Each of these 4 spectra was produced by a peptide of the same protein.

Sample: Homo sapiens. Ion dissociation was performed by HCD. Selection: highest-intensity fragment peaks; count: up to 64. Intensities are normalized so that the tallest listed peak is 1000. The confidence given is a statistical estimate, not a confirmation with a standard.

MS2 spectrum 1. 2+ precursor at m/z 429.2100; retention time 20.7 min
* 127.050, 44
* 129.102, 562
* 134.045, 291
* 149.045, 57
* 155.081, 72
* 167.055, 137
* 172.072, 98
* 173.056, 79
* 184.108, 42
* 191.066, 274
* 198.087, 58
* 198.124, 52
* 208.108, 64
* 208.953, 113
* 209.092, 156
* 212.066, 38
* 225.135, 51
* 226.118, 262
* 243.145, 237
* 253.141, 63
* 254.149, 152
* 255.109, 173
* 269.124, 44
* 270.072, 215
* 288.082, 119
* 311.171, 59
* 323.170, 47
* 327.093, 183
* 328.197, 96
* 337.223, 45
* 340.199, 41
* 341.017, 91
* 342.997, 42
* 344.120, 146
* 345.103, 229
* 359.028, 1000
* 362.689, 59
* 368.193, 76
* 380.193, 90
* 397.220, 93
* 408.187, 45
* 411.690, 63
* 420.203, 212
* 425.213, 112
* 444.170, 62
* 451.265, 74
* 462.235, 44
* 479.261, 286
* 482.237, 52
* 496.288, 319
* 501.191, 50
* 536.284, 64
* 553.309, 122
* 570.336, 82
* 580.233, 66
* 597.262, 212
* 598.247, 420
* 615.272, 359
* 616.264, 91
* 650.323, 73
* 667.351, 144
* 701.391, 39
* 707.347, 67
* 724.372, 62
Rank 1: KNPGVGNGD
Confidence in the match: 99%
Fragment assignments:
* 127.050, 44 unassigned
* 129.102, 562 unassigned
* 134.045, 291 y1
* 149.045, 57 unassigned
* 155.081, 72 int(PG)
* 167.055, 137 unassigned
* 172.072, 98 int(GN)
* 173.056, 79 y2-H2O
* 184.108, 42 unassigned
* 191.066, 274 y2
* 198.087, 58 unassigned
* 198.124, 52 unassigned
* 208.108, 64 unassigned
* 208.953, 113 unassigned
* 209.092, 156 unassigned
* 212.066, 38 unassigned
* 225.135, 51 b2-H2O
* 226.118, 262 b2-NH3
* 243.145, 237 b2
* 253.141, 63 unassigned
* 254.149, 152 int(PGV)
* 255.109, 173 unassigned
* 269.124, 44 int(NPG)
* 270.072, 215 unassigned
* 288.082, 119 y3-NH3
* 311.171, 59 int(PGVG)
* 323.170, 47 b3-NH3
* 327.093, 183 unassigned
* 328.197, 96 unassigned
* 337.223, 45 unassigned
* 340.199, 41 b3
* 341.017, 91 unassigned
* 342.997, 42 unassigned
* 344.120, 146 y4-H2O
* 345.103, 229 y4-NH3
* 359.028, 1000 unassigned
* 362.689, 59 b8^2
* 368.193, 76 int(NPGV)
* 380.193, 90 b4-NH3
* 397.220, 93 b4
* 408.187, 45 unassigned
* 411.690, 63 unassigned
* 420.203, 212 precursor-H2O^2
* 425.213, 112 int(PGVGN)
* 444.170, 62 y5-NH3
* 451.265, 74 unassigned
* 462.235, 44 unassigned
* 479.261, 286 b5-NH3
* 482.237, 52 int(PGVGNG)
* 496.288, 319 b5
* 501.191, 50 y6-NH3
* 536.284, 64 b6-NH3
* 553.309, 122 b6
* 570.336, 82 unassigned
* 580.233, 66 unassigned
* 597.262, 212 y7-H2O
* 598.247, 420 y7-NH3
* 615.272, 359 y7
* 616.264, 91 unassigned
* 650.323, 73 b7-NH3
* 667.351, 144 b7
* 701.391, 39 unassigned
* 707.347, 67 b8-NH3
* 724.372, 62 b8

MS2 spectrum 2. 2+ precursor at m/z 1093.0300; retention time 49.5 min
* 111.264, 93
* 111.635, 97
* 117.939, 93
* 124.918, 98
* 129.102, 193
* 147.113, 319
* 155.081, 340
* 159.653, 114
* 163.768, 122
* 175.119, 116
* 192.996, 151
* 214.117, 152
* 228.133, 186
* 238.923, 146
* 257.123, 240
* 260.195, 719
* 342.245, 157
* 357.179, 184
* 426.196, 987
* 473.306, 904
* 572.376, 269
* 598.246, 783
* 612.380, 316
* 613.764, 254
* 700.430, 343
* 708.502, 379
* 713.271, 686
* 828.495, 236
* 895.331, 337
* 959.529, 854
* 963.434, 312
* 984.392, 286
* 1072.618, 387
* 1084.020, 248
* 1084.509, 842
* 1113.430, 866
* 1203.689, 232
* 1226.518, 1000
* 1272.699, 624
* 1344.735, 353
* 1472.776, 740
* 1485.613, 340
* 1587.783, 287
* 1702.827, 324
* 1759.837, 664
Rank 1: PGVGN[Deamidated]GDDEAAELMQQVNVLK
Confidence in the match: 99%
Fragment assignments:
* 111.264, 93 unassigned
* 111.635, 97 unassigned
* 117.939, 93 unassigned
* 124.918, 98 unassigned
* 129.102, 193 y1-H2O
* 147.113, 319 y1
* 155.081, 340 b2
* 159.653, 114 unassigned
* 163.768, 122 unassigned
* 175.119, 116 unassigned
* 192.996, 151 unassigned
* 214.117, 152 int(VN)
* 228.133, 186 int(QV)
* 238.923, 146 unassigned
* 257.123, 240 int(QQ)
* 260.195, 719 y2
* 342.245, 157 unassigned
* 357.179, 184 unassigned
* 426.196, 987 b5
* 473.306, 904 y4
* 572.376, 269 y5
* 598.246, 783 b7
* 612.380, 316 unassigned
* 613.764, 254 unassigned
* 700.430, 343 y6
* 708.502, 379 unassigned
* 713.271, 686 b8
* 828.495, 236 y7
* 895.331, 337 b10-H2O
* 959.529, 854 y8
* 963.434, 312 unassigned
* 984.392, 286 b11
* 1072.618, 387 y9
* 1084.020, 248 precursor-H2O^2
* 1084.509, 842 precursor-NH3^2
* 1113.430, 866 b12
* 1203.689, 232 unassigned
* 1226.518, 1000 b13
* 1272.699, 624 y11
* 1344.735, 353 unassigned
* 1472.776, 740 y13
* 1485.613, 340 b15
* 1587.783, 287 y14
* 1702.827, 324 y15
* 1759.837, 664 y16

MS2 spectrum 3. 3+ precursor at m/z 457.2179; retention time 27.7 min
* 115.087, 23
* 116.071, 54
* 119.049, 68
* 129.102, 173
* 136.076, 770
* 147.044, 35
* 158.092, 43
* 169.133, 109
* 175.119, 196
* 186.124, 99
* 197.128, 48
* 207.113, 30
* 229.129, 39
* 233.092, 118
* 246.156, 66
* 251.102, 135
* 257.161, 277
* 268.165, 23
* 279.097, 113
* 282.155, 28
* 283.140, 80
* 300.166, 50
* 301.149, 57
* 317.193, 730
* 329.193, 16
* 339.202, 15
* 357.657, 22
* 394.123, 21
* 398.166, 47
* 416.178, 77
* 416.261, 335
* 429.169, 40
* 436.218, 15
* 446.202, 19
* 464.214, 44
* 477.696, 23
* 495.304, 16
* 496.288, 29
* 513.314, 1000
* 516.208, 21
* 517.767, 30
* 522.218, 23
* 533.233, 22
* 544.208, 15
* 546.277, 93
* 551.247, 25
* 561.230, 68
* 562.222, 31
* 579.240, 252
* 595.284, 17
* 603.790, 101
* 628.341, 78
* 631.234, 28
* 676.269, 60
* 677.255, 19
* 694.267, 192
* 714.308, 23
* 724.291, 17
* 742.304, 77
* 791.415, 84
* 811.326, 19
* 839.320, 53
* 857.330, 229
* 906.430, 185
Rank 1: YDGKDYDPVAAR
Confidence in the match: 99%
Fragment assignments:
* 115.087, 23 unassigned
* 116.071, 54 unassigned
* 119.049, 68 unassigned
* 129.102, 173 unassigned
* 136.076, 770 imm Y
* 147.044, 35 unassigned
* 158.092, 43 y1-NH3
* 169.133, 109 int(PV-CO)
* 175.119, 196 y1
* 186.124, 99 int(GK)
* 197.128, 48 int(PV)
* 207.113, 30 unassigned
* 229.129, 39 y2-NH3
* 233.092, 118 unassigned
* 246.156, 66 y2
* 251.102, 135 a2
* 257.161, 277 y5^2
* 268.165, 23 int(PVA)
* 279.097, 113 b2
* 282.155, 28 unassigned
* 283.140, 80 unassigned
* 300.166, 50 y3-NH3
* 301.149, 57 int(DGK)
* 317.193, 730 y3
* 329.193, 16 unassigned
* 339.202, 15 int(PVAA)
* 357.657, 22 unassigned
* 394.123, 21 int(DYD)
* 398.166, 47 unassigned
* 416.178, 77 int(DGKD)
* 416.261, 335 y4
* 429.169, 40 b7^2
* 436.218, 15 a4
* 446.202, 19 b4-H2O
* 464.214, 44 b4
* 477.696, 23 b8^2
* 495.304, 16 unassigned
* 496.288, 29 y5-NH3
* 513.314, 1000 y5
* 516.208, 21 unassigned
* 517.767, 30 y9^2
* 522.218, 23 int(KDYD)
* 533.233, 22 unassigned
* 544.208, 15 unassigned
* 546.277, 93 y10^2
* 551.247, 25 a5
* 561.230, 68 b5-H2O
* 562.222, 31 unassigned
* 579.240, 252 b5
* 595.284, 17 unassigned
* 603.790, 101 y11^2
* 628.341, 78 y6
* 631.234, 28 unassigned
* 676.269, 60 unassigned
* 677.255, 19 unassigned
* 694.267, 192 unassigned
* 714.308, 23 a6
* 724.291, 17 b6-H2O
* 742.304, 77 b6
* 791.415, 84 unassigned
* 811.326, 19 unassigned
* 839.320, 53 b7-H2O
* 857.330, 229 b7
* 906.430, 185 y8

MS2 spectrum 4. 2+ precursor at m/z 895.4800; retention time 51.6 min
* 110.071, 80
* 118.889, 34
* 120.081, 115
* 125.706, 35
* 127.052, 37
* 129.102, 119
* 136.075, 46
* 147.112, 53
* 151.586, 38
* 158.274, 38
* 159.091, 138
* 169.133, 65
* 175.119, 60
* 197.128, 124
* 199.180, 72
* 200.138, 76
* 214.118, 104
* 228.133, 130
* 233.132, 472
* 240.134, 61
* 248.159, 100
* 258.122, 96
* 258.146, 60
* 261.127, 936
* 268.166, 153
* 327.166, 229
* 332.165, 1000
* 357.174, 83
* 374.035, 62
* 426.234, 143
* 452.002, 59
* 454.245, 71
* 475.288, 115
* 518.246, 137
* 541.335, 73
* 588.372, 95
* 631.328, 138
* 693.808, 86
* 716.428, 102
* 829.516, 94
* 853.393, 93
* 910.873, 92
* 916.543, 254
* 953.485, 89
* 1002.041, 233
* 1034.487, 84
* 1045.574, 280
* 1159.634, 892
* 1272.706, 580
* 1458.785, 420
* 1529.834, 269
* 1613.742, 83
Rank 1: M[Oxidation]LAWINESLQLNLTK
Confidence in the match: 99%
Fragment assignments:
* 110.071, 80 unassigned
* 118.889, 34 unassigned
* 120.081, 115 unassigned
* 125.706, 35 unassigned
* 127.052, 37 unassigned
* 129.102, 119 y1-H2O
* 136.075, 46 unassigned
* 147.112, 53 y1
* 151.586, 38 unassigned
* 158.274, 38 unassigned
* 159.091, 138 imm W
* 169.133, 65 unassigned
* 175.119, 60 unassigned
* 197.128, 124 b2-CH4SO
* 199.180, 72 unassigned
* 200.138, 76 int(IN-CO)
* 214.118, 104 unassigned
* 228.133, 130 int(IN)
* 233.132, 472 a2
* 240.134, 61 unassigned
* 248.159, 100 y2
* 258.122, 96 int(AW)
* 258.146, 60 unassigned
* 261.127, 936 b2
* 268.166, 153 b3-CH4SO
* 327.166, 229 unassigned
* 332.165, 1000 b3
* 357.174, 83 int(INE)
* 374.035, 62 unassigned
* 426.234, 143 unassigned
* 452.002, 59 unassigned
* 454.245, 71 b4-CH4SO
* 475.288, 115 y4
* 518.246, 137 b4
* 541.335, 73 unassigned
* 588.372, 95 y5
* 631.328, 138 b5
* 693.808, 86 unassigned
* 716.428, 102 y6
* 829.516, 94 y7
* 853.393, 93 unassigned
* 910.873, 92 unassigned
* 916.543, 254 y8
* 953.485, 89 unassigned
* 1002.041, 233 unassigned
* 1034.487, 84 unassigned
* 1045.574, 280 y9
* 1159.634, 892 y10
* 1272.706, 580 y11
* 1458.785, 420 y12
* 1529.834, 269 y13
* 1613.742, 83 unassigned

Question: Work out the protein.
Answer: Microtubule-associated protein RP/EB family member 1 (MAPRE1, Q15691).

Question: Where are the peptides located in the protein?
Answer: MLAWINESLQLNLTK (20-34), YDGKDYDPVAAR (119-130), KNPGVGNGD (182-190), PGVGNGDDEAAELMQQVNVLK (184-204).

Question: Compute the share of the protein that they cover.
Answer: Coverage = 50/268 residues = 19%.